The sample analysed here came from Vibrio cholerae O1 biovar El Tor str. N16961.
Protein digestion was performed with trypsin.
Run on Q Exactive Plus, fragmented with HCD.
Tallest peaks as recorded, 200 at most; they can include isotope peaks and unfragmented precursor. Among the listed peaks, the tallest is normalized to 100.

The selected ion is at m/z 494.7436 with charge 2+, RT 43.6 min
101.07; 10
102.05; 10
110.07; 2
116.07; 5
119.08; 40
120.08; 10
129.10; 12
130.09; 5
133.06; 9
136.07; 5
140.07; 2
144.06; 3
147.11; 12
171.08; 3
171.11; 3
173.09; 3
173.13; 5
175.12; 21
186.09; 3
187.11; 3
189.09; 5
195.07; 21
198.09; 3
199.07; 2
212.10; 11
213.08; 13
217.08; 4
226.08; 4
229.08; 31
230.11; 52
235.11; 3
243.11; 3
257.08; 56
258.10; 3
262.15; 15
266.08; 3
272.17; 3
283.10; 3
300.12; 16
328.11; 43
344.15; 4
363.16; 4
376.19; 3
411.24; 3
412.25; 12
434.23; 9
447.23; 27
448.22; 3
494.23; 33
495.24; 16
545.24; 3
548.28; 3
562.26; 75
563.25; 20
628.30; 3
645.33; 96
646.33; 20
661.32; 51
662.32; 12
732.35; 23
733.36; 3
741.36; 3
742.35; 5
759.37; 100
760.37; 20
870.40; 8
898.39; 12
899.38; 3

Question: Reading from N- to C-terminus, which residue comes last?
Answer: R, arginine.

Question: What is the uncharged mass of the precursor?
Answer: By the relation M = (m/z − 1.00728) × 2, M is 987.473 Da.

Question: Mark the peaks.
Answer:
175.12,y1
434.23,y4
548.28,y5
645.33,y6
759.37,y7
230.11,b2
344.15,b3
628.30,y6-NH3
741.36,y7-H2O
742.35,y7-NH3
870.40,y8-NH3
212.10,b2-H2O
213.08,b2-NH3
101.07,Imm-Q
646.33,y6 isotope
760.37,y7 isotope

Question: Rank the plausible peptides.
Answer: TQNPNSATR - 99%

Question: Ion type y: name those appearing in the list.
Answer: y1, y4, y5, y6 and y7.

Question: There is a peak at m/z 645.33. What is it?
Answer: m/z 645.33, ion y6, the last 6 residues (PNSATR), charge 1+.